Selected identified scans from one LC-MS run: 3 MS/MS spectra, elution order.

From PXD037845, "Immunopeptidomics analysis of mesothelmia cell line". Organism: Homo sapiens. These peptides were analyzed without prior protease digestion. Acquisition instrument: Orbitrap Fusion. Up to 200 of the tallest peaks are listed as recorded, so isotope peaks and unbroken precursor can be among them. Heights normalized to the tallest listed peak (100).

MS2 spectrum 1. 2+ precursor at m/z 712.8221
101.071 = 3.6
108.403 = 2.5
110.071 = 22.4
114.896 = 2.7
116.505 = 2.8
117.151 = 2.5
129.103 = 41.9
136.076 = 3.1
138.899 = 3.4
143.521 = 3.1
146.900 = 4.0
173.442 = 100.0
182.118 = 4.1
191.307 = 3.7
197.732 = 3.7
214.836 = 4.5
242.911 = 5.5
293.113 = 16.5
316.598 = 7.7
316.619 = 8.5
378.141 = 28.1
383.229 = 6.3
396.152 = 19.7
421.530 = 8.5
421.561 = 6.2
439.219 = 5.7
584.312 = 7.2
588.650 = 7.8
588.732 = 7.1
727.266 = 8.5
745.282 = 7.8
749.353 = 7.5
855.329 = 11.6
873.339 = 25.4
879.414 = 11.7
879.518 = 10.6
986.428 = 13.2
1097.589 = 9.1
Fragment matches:
439.219: y3 +KEY
396.152: b3 +EEH
745.282: b6 +YAD
873.339: b7 +Q
986.428: b8 +L
293.113: y2-H2O
378.141: b3-H2O
727.266: b6-H2O
855.329: b7-H2O
101.071: imm Q
110.071: imm H
136.076: imm Y
Ranked matches:
* EEHYADQLKEY [90%]
Mods: none | Theoretical neutral mass: 1423.6256 Da | Share of listed intensity explained: 37% | Bonds covered: 4 of 10 | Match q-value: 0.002

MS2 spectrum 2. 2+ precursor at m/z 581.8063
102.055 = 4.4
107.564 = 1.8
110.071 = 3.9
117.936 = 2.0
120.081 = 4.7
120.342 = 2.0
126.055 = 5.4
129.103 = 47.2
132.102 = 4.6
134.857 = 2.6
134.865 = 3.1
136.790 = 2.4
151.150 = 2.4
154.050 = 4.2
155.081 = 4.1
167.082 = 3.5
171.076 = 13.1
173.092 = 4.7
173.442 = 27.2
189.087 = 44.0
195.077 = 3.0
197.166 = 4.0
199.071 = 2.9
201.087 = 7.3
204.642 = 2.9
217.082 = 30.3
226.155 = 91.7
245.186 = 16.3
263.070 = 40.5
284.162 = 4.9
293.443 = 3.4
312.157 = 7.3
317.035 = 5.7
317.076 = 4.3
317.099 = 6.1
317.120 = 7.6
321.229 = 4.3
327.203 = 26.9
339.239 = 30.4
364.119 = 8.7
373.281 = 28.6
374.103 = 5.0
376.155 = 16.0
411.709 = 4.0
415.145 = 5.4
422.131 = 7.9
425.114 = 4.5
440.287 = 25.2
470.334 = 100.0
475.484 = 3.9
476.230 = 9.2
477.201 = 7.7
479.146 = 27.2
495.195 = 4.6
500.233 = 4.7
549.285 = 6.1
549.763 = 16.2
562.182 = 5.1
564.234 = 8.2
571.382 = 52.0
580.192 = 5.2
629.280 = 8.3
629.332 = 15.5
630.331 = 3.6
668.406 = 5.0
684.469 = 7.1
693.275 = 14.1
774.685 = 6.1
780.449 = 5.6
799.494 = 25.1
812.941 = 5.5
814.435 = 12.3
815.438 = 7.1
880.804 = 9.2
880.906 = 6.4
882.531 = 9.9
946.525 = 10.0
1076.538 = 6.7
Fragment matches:
132.102: y1 +L
245.186: y2 +L
373.281: y3 +K
470.334: y4 +P
571.382: y5 +T
684.469: y6 +I
799.494: y7 +D
946.525: y8 +M(ox)
217.082: b2 +SE
364.119: b3 +M(ox)
479.146: b4 +D
693.275: b6 +IT
882.531: y8-CH4SO
199.071: b2-H2O
415.145: b4-CH4SO
629.280: b6-CH4SO
189.087: a2
327.203: internal-TPK
339.239: internal-PKL
376.155: internal-M(ox)DI
440.287: internal-ITPK
477.201: internal-M(ox)DIT
102.055: imm E
Ranked matches:
* SEM(ox)DITPKLL [99%]
Mods: oxidation on M3 | Theoretical neutral mass: 1161.5951 Da | Share of listed intensity explained: 51% | Bonds covered: 8 of 9 | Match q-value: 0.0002

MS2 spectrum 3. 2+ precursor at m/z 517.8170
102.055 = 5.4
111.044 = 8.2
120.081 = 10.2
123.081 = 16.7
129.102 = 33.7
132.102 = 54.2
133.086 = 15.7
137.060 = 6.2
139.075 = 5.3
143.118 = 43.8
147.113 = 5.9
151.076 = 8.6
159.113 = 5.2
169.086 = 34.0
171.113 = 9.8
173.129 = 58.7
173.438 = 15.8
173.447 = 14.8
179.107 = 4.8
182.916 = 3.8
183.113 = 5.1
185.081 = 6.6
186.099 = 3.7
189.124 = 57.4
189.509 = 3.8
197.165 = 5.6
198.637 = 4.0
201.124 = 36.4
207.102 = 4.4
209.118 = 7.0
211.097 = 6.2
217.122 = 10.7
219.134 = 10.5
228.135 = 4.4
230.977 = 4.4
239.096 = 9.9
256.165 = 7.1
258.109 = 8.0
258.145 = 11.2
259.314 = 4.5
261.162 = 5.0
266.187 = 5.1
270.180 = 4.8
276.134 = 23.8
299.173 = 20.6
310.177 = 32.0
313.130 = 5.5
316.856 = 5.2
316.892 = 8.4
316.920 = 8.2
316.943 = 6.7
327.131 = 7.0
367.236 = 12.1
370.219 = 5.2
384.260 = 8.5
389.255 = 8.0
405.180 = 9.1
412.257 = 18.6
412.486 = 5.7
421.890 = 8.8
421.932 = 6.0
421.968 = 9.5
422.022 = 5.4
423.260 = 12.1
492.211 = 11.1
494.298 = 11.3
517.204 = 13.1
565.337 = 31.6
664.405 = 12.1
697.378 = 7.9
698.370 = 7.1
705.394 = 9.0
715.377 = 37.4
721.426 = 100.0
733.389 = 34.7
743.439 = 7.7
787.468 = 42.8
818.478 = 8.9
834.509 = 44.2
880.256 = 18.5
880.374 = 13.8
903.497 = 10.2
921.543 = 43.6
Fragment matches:
147.113: y1 +K
310.177: y2 +Y
423.260: y3 +L
494.298: y4 +A
565.337: y5 +A
664.405: y6 +V
721.426: y7 +G
834.509: y8 +L
921.543: y9 +S
201.124: b2 +LS
129.102: y1-H2O
183.113: b2-H2O
173.129: a2
228.135: internal-GVA
256.165: internal-AAL
258.145: internal-SLG
270.180: internal-LGV
299.173: internal-GVAA
Ranked matches:
* LSLGVAALYK [99%]
Mods: none | Theoretical neutral mass: 1033.6172 Da | Share of listed intensity explained: 37% | Bonds covered: 9 of 9 | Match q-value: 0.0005